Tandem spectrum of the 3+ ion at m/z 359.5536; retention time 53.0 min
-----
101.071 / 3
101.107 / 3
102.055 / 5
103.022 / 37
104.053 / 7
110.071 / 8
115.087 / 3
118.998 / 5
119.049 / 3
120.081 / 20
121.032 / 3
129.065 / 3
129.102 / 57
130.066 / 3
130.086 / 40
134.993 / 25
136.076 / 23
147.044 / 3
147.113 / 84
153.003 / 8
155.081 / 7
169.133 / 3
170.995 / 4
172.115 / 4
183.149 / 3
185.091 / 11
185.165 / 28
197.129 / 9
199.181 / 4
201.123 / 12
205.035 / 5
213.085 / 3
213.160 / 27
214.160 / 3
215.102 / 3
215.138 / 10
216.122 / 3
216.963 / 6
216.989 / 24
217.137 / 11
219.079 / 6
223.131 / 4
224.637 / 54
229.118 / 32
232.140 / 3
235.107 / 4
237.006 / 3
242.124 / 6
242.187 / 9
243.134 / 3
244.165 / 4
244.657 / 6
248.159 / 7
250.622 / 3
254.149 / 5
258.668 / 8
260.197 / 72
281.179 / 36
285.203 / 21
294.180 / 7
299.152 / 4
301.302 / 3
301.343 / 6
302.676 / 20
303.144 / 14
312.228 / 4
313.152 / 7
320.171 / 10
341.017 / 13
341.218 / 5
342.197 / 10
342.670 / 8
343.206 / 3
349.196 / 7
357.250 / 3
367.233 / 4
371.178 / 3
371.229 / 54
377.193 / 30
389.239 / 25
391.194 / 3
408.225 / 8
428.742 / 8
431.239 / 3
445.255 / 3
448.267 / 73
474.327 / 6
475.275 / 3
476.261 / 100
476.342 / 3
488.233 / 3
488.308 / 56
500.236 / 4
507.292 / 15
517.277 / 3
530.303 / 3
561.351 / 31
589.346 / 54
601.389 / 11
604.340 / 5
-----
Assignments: [(147.113, "y(1)"), (260.197, "y(2)"), (389.239, "y(3)"), (488.308, "y(4)"), (244.657, "y(4)++"), (601.389, "y(5)"), (320.171, "b(2)"), (377.193, "b(3)"), (476.261, "b(4)"), (589.346, "b(5)"), (129.102, "y(1)-H2O"), (130.086, "y(1)-NH3"), (242.187, "y(2)-H2O"), (371.229, "y(3)-H2O"), (303.144, "b(2)-NH3"), (349.196, "a(3)"), (448.267, "a(4)"), (561.351, "a(5)"), (185.165, "int VL-CO"), (201.123, "int VE-CO"), (213.160, "int VL"), (215.138, "int EL-CO"), (229.118, "int VE"), (243.134, "int EL"), (312.228, "int VLV"), (101.107, "immonium K"), (102.055, "immonium E"), (136.076, "immonium Y")]
Best match: YRGVLVELK, 0.99
PTMs: none
Matched intensity: 61%
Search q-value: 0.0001
Species: Mus musculus
Order taken from the database: Y1-R2

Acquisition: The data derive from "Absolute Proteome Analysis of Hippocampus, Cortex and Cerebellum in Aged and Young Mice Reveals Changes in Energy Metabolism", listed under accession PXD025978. Biological source: Mus musculus. Experimental condition: strain: C57BL/10J; extract: SDS lysate, MED FASP LysC and trypsin digest. Digested with trypsin. Acquisition details: instrument Q Exactive HF, fragmentation HCD.